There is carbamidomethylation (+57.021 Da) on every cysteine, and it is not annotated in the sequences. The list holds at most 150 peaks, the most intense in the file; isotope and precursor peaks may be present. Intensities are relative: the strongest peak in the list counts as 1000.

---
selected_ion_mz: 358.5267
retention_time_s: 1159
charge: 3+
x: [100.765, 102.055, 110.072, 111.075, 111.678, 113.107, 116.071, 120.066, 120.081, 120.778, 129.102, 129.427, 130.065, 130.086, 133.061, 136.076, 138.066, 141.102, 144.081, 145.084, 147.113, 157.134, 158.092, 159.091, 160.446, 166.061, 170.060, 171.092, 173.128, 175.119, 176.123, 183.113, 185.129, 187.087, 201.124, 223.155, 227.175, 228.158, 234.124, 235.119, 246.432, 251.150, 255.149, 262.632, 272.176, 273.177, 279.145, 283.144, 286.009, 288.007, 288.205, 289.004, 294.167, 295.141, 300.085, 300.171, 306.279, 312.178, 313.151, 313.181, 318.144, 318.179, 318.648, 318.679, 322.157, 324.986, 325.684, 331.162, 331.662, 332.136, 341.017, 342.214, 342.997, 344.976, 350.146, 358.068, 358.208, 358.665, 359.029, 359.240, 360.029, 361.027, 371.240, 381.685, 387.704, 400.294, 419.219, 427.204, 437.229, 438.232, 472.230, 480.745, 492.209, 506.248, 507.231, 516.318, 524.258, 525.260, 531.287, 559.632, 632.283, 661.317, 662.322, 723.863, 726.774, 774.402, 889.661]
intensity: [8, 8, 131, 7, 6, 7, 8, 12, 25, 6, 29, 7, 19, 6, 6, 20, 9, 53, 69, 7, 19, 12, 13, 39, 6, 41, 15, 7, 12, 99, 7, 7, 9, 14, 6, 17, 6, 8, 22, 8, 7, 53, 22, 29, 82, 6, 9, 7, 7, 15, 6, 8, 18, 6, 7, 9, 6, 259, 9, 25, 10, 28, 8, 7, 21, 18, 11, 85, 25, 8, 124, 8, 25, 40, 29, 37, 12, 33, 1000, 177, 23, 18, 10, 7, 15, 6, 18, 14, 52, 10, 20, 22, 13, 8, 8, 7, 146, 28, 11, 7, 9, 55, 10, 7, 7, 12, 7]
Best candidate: IWIHPDHR
Confidence: 0.99
Molecular formula: C50H72N16O11 | Intensity explained: 37% | Cleavages seen: 7 of 7 | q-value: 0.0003 | Protein: GCN5-related N-acetyltransferase (Rv0730, I6XW38) | Protein's organism: Mycobacterium tuberculosis | Measured neutral mass: 1072.558 Da
Assignments: 110.072 -> H immonium, 111.075 -> H immonium isotope, 158.092 -> y1-NH3, 159.091 -> W immonium, 175.119 -> y1, 176.123 -> y1 isotope, 223.155 -> int(IH-CO), 235.119 -> int(HP), 251.150 -> int(IH), 262.632 -> y4 2+, 272.176 -> a2, 273.177 -> a2 isotope, 294.167 -> y2-H2O, 300.171 -> b2, 312.178 -> y2, 313.181 -> y2 isotope, 322.157 -> y5-H2O 2+, 331.162 -> y5 2+, 331.662 -> y5 2+ isotope, 350.146 -> int(HPD), 387.704 -> y6 2+, 427.204 -> y3, 437.229 -> int(WIH), 438.232 -> int(WIH) isotope, 472.230 -> y7-NH3 2+, 480.745 -> y7 2+, 506.248 -> y4-H2O, 507.231 -> y4-NH3, 524.258 -> y4, 525.260 -> y4 isotope, 661.317 -> y5, 662.322 -> y5 isotope, 774.402 -> y6

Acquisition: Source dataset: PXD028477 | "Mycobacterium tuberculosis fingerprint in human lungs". Species in the dataset: Homo sapiens and Mycobacterium tuberculosis H37Rv. The sample: material: exhaled breath condensate; extract: total protein, trypsin digest. The sample was digested using trypsin. Mass spectrometer: Q Exactive HF-X.